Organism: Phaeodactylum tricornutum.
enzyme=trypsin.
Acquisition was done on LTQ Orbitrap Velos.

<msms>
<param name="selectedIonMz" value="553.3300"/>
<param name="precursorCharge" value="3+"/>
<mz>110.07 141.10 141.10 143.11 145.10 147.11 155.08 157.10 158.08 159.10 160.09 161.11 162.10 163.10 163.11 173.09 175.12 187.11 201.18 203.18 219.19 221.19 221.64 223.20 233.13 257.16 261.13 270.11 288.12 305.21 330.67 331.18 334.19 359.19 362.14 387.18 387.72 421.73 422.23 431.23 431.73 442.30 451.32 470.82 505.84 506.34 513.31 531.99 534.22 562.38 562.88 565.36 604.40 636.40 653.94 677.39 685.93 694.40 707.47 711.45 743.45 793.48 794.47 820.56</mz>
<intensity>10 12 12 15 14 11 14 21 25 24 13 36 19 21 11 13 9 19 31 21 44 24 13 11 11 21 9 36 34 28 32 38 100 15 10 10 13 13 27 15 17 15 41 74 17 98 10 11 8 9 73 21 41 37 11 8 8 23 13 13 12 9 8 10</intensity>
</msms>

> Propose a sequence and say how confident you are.
#1 ATDVM[+15.9949]LAGK[+304.2054]K[+304.2054]: 99%

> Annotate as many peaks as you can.
- 451.32: y(1) +K[+304.2054]
- 470.82: y(3)^2 +GK[+304.2054]
- 506.34: y(4)^2 +A
- 562.88: y(5)^2 +L
- 636.40: y(6)^2 +M[+15.9949]
- 685.93: y(7)^2 +V
- 743.45: y(8)^2 +D
- 173.09: b(2) +AT
- 288.12: b(3) +D
- 387.18: b(4) +V
- 534.22: b(5) +M[+15.9949]
- 604.40: y(6)-64^2
- 653.94: y(7)-64^2
- 711.45: y(8)-64^2
- 155.08: b(2)-18
- 270.11: b(3)-18
- 359.19: a(4)
- 531.99: p-64^3
- 362.14: internal-DVM[+15.9949]
- 431.23: internal-VM[+15.9949]LA
- 305.21: whole tag

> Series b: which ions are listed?
b2, b3, b4 and b5.

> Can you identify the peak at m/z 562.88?
m/z 562.88, ion y(5)^2, the last 5 residues (LAGKK), charge 2+.

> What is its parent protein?
Adenosylhomocysteinase (PHATRDRAFT_18319, B7FT14), residues 253 to 262.